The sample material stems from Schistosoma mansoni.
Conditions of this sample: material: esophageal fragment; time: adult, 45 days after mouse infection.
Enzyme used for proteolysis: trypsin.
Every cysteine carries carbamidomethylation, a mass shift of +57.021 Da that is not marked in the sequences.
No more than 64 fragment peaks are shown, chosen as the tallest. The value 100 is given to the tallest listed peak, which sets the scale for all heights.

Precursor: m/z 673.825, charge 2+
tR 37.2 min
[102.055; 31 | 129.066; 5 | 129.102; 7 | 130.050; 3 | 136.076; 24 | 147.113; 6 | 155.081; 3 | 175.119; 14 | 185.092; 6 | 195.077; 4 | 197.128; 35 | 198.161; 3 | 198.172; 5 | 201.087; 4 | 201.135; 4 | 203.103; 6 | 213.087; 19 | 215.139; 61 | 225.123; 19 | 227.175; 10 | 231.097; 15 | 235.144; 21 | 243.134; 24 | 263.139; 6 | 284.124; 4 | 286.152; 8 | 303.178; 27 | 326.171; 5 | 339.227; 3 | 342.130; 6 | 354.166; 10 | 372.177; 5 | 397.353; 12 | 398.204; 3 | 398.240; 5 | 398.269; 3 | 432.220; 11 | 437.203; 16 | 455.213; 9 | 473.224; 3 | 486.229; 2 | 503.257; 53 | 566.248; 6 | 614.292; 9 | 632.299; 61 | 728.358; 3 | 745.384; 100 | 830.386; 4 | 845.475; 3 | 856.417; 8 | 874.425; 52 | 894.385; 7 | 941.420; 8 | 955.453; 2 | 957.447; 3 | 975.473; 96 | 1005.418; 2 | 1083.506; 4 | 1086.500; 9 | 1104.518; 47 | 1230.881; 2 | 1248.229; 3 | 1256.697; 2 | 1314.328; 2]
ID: ELETELEAEQR (99%)
Bond coverage: 9 of 10
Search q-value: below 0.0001
Marked peaks:
[102.055; 31 (a(1)) | 129.066; 5 (?) | 129.102; 7 (?) | 130.050; 3 (?) | 136.076; 24 (?) | 147.113; 6 (?) | 155.081; 3 (?) | 175.119; 14 (y(1)) | 185.092; 6 (?) | 195.077; 4 (?) | 197.128; 35 (?) | 198.161; 3 (?) | 198.172; 5 (?) | 201.087; 4 (internal EA) | 201.135; 4 (?) | 203.103; 6 (internal ET-CO) | 213.087; 19 (internal ET-H2O) | 215.139; 61 (a(2)) | 225.123; 19 (b(2)-H2O) | 227.175; 10 (?) | 231.097; 15 (internal ET) | 235.144; 21 (?) | 243.134; 24 (b(2)) | 263.139; 6 (?) | 284.124; 4 (?) | 286.152; 8 (y(2)-NH3) | 303.178; 27 (y(2)) | 326.171; 5 (?) | 339.227; 3 (?) | 342.130; 6 (?) | 354.166; 10 (b(3)-H2O) | 372.177; 5 (b(3)) | 397.353; 12 (?) | 398.204; 3 (?) | 398.240; 5 (?) | 398.269; 3 (?) | 432.220; 11 (y(3)) | 437.203; 16 (?) | 455.213; 9 (b(4)-H2O) | 473.224; 3 (b(4)) | 486.229; 2 (y(4)-NH3) | 503.257; 53 (y(4)) | 566.248; 6 (?) | 614.292; 9 (y(5)-H2O) | 632.299; 61 (y(5)) | 728.358; 3 (y(6)-NH3) | 745.384; 100 (y(6)) | 830.386; 4 (?) | 845.475; 3 (?) | 856.417; 8 (y(7)-H2O) | 874.425; 52 (y(7)) | 894.385; 7 (?) | 941.420; 8 (?) | 955.453; 2 (?) | 957.447; 3 (?) | 975.473; 96 (y(8)) | 1005.418; 2 (?) | 1083.506; 4 (?) | 1086.500; 9 (y(9)-H2O) | 1104.518; 47 (y(9)) | 1230.881; 2 (?) | 1248.229; 3 (?) | 1256.697; 2 (?) | 1314.328; 2 (?)]